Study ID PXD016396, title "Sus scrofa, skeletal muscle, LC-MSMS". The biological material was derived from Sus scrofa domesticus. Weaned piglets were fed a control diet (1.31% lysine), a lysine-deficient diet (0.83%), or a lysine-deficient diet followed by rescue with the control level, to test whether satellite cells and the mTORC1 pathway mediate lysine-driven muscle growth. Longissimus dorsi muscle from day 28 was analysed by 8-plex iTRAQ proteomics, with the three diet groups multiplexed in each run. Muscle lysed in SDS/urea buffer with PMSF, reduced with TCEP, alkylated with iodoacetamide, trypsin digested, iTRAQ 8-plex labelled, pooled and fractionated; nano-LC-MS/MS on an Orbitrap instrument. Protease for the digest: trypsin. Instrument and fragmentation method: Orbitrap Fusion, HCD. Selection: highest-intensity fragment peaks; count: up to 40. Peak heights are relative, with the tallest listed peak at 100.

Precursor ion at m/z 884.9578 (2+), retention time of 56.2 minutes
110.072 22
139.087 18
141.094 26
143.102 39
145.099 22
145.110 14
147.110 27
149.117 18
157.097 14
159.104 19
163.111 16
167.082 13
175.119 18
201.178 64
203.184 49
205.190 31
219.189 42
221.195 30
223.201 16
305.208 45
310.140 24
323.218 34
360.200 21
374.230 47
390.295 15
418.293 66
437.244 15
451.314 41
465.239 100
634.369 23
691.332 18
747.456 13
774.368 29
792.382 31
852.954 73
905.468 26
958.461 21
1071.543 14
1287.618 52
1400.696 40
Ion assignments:
y1 175.119
y3 360.200
b1 418.293
b3 634.369
b4 747.456
precursor-CH4SO^2+ 852.954
y9-CH4SO 958.461
y10-CH4SO 1071.543
y12-CH4SO 1287.618
Possible sequences:
* (+304.21)-ISEISM(+15.99)EVAEQGR (confidence 0.90)
Modifications: an iTRAQ 8-plex tag on the N-terminus and oxidation on M6 | Chemical formula: C66[13C]7H125N20[15N]O27S | Theoretical neutral mass: 1767.8980 Da | Mass error: +1.7 ppm | Intensity explained: 24% | Measured neutral mass: 1767.901 Da | Residues the ladder does not order: S2-E3, S5-E10, Q11-G12